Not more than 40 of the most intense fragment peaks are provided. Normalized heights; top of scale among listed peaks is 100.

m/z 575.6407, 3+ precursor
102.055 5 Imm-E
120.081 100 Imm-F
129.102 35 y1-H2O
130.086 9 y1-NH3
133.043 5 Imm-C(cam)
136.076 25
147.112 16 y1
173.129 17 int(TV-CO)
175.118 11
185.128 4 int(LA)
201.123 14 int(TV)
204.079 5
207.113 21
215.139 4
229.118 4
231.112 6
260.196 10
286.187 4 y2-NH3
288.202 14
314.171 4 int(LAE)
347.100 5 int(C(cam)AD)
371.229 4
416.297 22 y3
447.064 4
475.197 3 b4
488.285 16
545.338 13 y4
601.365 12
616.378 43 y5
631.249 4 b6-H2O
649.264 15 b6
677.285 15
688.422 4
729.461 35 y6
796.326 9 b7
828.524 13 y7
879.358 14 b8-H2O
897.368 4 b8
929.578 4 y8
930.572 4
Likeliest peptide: KC(cam)ADSSFTVLAELRK, probability 99%
Modified residues: carbamidomethylation on C2 | Explained intensity: 72% | Cleavages seen: 9 of 14 | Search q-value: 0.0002 | Protein: Mucin-5B (MUC5B, Q9HC84) | Species: Homo sapiens | Observed mass: 1723.900 Da

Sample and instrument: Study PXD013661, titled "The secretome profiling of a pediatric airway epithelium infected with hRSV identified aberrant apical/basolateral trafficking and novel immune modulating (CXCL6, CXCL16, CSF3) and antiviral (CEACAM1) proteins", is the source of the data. Sample species: Homo sapiens. TCA/acetone precipitation, RapiGest, reduction/alkylation, trypsin digestion, C18 stage-tip desalting; nanoLC (C18, 90 min gradient) on Q Exactive, data-dependent HCD, label-free. The sample: material: well-differentiated pediatric bronchial epithelial cell culture secretome; time: 96 hours post-infection. Peptides were produced with trypsin as the protease. For these measurements the instrument was Q Exactive and fragmentation was done by HCD.